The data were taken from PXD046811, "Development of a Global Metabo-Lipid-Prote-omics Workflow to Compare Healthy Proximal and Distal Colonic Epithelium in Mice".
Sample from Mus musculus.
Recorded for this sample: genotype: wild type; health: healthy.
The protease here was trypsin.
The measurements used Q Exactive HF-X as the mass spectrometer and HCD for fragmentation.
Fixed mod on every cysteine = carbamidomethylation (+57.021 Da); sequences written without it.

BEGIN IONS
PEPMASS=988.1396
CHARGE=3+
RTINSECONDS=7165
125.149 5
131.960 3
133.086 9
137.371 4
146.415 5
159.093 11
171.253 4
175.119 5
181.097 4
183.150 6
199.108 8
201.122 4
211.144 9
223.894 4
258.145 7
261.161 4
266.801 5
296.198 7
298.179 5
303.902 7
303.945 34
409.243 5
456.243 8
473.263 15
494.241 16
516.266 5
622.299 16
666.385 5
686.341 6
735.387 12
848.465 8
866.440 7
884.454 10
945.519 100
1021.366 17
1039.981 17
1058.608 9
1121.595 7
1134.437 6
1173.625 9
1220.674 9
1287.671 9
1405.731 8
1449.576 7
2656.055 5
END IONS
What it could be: {"SGLPTPLSMPSSSSCWNDLPLLQSMTR": "99%"}
Matched intensity: 66% | Bond coverage: 13 of 26 | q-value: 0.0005 | Organism: Mus musculus | Observed mass: 2961.397 Da | Residues whose order the peaks leave open: S1-L3, P4-T5, P6-L7, S8-M9, P10-W16, S24-T26
Explained peaks: y8 945.519; y18²⁺ 1039.981; y5 622.299; y4 494.241; y8²⁺ 473.263; y6 735.387; immonium W 159.093; b9 884.454; internal-LP 211.144; y9 1058.608; y10 1173.625; y11 1287.671; internal-PT 199.108; y7 848.465; b5 456.243; b3 258.145; b9-H2O 866.440; internal-LP-CO 183.150; b7 666.385; y1 175.119; internal-PLS 298.179; internal-LPTP 409.243; internal-PT-H2O 181.097; internal-LS 201.122